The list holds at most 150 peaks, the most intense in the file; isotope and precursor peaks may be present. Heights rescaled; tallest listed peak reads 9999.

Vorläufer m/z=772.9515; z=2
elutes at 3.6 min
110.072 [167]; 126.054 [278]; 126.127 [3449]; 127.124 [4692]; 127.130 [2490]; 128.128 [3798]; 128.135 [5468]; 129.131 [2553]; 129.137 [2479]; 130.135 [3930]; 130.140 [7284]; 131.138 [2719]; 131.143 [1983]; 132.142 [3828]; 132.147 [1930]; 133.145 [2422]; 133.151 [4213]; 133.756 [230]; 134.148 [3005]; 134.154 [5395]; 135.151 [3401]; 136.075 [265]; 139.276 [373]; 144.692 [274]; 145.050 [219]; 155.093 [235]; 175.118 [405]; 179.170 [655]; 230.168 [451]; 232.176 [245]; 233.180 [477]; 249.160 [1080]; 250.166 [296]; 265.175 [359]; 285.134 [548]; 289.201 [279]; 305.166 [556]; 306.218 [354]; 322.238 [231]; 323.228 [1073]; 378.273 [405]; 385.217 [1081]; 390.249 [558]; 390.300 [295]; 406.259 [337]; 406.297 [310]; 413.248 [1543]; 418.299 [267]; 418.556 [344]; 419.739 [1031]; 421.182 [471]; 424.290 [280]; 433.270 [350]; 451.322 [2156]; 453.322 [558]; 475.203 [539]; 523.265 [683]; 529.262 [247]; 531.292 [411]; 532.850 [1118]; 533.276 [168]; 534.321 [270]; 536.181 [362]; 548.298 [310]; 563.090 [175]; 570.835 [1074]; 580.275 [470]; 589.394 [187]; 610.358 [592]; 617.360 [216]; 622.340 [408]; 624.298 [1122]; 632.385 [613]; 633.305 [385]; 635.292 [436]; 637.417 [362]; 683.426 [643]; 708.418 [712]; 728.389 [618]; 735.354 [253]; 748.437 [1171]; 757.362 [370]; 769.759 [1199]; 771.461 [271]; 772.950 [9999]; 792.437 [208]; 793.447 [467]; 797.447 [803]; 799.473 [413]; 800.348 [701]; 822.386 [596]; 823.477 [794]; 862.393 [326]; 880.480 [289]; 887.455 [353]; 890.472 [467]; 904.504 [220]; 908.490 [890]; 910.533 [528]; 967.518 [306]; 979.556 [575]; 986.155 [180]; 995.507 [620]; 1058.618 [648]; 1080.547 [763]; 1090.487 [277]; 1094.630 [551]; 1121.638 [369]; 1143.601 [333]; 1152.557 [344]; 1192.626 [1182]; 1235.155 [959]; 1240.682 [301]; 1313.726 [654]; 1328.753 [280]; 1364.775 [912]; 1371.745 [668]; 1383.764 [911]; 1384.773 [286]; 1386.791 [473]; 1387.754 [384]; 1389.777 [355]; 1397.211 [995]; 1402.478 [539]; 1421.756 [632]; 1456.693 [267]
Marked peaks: 451.322 = y1 +K[+304.2071], 637.417 = y3 +SV, 797.447 = y4 +C[+57.0215], 910.533 = y5 +L, 406.259 = b1 +[+304.2071]-T, 534.321 = b2 +Q, 748.437 = b4 +TL, 908.490 = b5 +C[+57.0215], 995.507 = b6 +S, 1121.638 = y7-H2O, 617.360 = b3-H2O, 890.472 = b5-H2O, 378.273 = a1, 880.480 = a5, 967.518 = a6, 772.950 = parent 2+, 126.127 = tag reporter, 127.124 = tag reporter, 127.130 = tag reporter, 128.128 = tag reporter, 128.135 = tag reporter, 129.131 = tag reporter, 129.137 = tag reporter, 130.135 = tag reporter, 130.140 = tag reporter, 131.138 = tag reporter, 131.143 = tag reporter, 132.142 = tag reporter, 132.147 = tag reporter, 133.145 = tag reporter, 133.151 = tag reporter, 134.148 = tag reporter, 134.154 = tag reporter, 135.151 = tag reporter
Leading candidate: [+304.2071]-TQTLC[+57.0215]SVK[+304.2071]
Confidence: probable
Modifications: a TMTpro tag on the N-terminus, carbamidomethylation on C5 and a TMTpro tag on K8
Formula: C54[13C]14H119N13[15N]4O20S
Calculated monoisotopic mass: 1543.8889 Da
Bonds covered: 7 of 7
From protein: Microtubule-actin cross-linking factor 1, isoforms 1/2/3/4/5 (MACF1, Q9UPN3)
Residues: 2383-2390
Organism: Homo sapiens
Neutral mass: 1543.888 Da
Order not shown by the fragments: none

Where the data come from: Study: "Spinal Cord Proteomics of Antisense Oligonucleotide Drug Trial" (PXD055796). Material from Homo sapiens was analysed. Proteolysis: trypsin. Note that the data were acquired on Orbitrap Astral with HCD fragmentation.